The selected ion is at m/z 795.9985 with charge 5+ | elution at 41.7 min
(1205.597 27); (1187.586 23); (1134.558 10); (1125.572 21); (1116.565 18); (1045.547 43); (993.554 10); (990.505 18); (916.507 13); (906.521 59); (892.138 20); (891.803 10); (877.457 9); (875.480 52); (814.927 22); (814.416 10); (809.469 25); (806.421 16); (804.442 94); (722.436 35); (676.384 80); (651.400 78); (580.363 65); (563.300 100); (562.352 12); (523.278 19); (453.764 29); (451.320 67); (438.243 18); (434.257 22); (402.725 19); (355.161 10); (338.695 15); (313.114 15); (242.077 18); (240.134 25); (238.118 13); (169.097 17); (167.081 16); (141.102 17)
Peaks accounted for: 451.320 = y(1) +K[TMTpro], 580.363 = y(2) +E, 651.400 = y(3) +A, 722.436 = y(4) +A, 809.469 = y(5) +S, 906.521 = y(6) +P, 453.764 = y(6)++, 993.554 = y(7) +S, 434.257 = b(1) +[TMTpro]-E, 563.300 = b(2) +E, 676.384 = b(3) +L, 804.442 = b(4) +Q, 875.480 = b(5) +A, 990.505 = b(6) +N[Deamidated], 562.352 = y(2)-H2O, 814.927 = y(16)-H2O++, 1187.586 = b(9)-H3PO4, 141.102 = internal AP-CO, 169.097 = internal AP, 240.134 = internal APA, 355.161 = internal PAAD, 806.421 = internal DK[TMTpro]EE, 916.507 = internal PAADK[TMTpro]E
Best hit: [TMTpro]-EELQAN[Deamidated]GS[Phospho]APAADK[TMTpro]EEPAAAGSGAASPSAAEK[TMTpro] 0.90
Calculated mass: 3974.9568 Da; Intensity explained: 75%; Taxon: Homo sapiens; Measured neutral mass: 3974.956 Da; Order taken from the database: G7-A25

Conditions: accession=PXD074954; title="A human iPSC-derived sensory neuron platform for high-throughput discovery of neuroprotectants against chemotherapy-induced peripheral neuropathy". Sample from Homo sapiens. Recorded for this sample: run type: fraction series; extract: Fe-NTA phosphopeptide enrichment; fraction: 7. Proteins were subjected to digestion with trypsin. Measured on Orbitrap Ascend (HCD).